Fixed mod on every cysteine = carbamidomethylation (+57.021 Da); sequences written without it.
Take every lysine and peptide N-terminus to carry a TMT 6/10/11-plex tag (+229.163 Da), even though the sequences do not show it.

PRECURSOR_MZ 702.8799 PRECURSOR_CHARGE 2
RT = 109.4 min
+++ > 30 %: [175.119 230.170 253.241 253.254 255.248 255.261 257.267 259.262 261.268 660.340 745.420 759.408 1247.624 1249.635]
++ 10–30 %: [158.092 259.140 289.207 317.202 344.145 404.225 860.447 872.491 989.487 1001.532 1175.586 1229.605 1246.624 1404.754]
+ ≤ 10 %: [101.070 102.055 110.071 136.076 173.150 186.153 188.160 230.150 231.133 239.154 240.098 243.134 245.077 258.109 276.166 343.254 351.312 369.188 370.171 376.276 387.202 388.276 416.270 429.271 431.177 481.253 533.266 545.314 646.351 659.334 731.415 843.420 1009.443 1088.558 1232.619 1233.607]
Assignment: SVEDVLEQTR [0.99]
Formula: C56[13C]4H102N15[15N]O22
Monoisotopic mass: 1403.7459 Da
Mass error: -0.5 ppm
Share of listed intensity explained: 47%
Bond coverage: 9 of 9
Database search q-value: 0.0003
Protein match: NADPH2:quinone reductase (MGAL_10B038593, A0A8B6F1K9)
Location: 299-308
Protein's organism: Mytilus galloprovincialis
Observed mass: 1403.745 Da
Stretches of unproven order: none
Marked peaks:
101.070 Q immonium
102.055 E immonium
158.092 y1-NH3
175.119 y1
230.170 tag ion
259.140 y2-NH3
276.166 y2
289.207 a1
317.202 b1
344.145 VED internal
387.202 y3-NH3
388.276 a2
404.225 y3
416.270 b2
533.266 y4
545.314 b3
646.351 y5
660.340 b4
731.415 a5
745.420 y6
759.408 b5
843.420 y7-NH3
860.447 y7
872.491 b6
989.487 y8
1001.532 b7
1088.558 y9
1404.754 p

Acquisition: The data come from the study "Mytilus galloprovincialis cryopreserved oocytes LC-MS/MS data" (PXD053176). Sample from Mytilus galloprovincialis. The sample: material: oocytes; multiplexed conditions: seawater control, DMSO 1.5 M, ethylene glycol 1.5 M, each cryoprotectant with flash freezing or monitored slow freezing; fraction: 3. Peptides were produced with trypsin as the protease. Measured on LTQ Orbitrap Elite.